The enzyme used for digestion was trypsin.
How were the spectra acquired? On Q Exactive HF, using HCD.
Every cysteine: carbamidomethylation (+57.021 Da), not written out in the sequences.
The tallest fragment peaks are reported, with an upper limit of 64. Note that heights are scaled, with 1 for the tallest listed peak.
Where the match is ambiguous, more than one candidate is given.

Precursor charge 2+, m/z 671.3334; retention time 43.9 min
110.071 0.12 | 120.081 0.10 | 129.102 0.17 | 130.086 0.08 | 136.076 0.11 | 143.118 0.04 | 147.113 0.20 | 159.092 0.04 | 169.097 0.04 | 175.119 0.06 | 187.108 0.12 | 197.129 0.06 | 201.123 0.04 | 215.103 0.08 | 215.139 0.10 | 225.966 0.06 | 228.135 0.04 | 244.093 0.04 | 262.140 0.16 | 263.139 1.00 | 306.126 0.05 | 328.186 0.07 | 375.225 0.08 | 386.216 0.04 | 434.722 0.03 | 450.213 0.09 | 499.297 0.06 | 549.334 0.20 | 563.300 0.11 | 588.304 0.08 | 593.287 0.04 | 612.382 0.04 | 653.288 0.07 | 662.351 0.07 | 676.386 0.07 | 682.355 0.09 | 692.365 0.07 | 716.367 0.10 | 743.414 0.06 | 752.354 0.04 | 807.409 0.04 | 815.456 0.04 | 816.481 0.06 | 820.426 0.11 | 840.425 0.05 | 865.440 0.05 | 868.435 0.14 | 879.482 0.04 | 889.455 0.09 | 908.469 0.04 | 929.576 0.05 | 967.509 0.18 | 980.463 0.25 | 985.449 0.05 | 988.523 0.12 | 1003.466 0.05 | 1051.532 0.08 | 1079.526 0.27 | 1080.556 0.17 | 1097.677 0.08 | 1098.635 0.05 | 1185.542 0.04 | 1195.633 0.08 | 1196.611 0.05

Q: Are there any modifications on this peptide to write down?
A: No, none.

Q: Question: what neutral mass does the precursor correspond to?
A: 1340.652 Da; that is (m/z − 1.00728) times 2.

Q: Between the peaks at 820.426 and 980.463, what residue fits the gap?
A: Gap of 160.037 observed, consistent with residue mass 160.031 for cysteine (C) with carbamidomethylation.

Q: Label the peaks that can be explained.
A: y2 (263.14) | b2 (215.10) | b3 (328.19) | b6 (692.37) | b7 (820.43) | b8 (980.46) | b9 (1079.53) | a2 (187.11) | a9 (1051.53) | immonium H (110.07) | immonium F (120.08)

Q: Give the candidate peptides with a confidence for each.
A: DVIVQHQCVPF
Reliability: confident

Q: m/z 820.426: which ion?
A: m/z 820.426 is due to b7, that is, the first 7 residues (DVIVQHQ), charge 1+.

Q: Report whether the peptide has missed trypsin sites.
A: No.

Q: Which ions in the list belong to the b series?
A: b2, b3, b6, b7, b8 and b9.

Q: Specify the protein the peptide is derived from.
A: Large ribosomal subunit protein uL22 (rpl17, A0A8D3DYP6), residues 1042 to 1052 (shared; other genes: 3).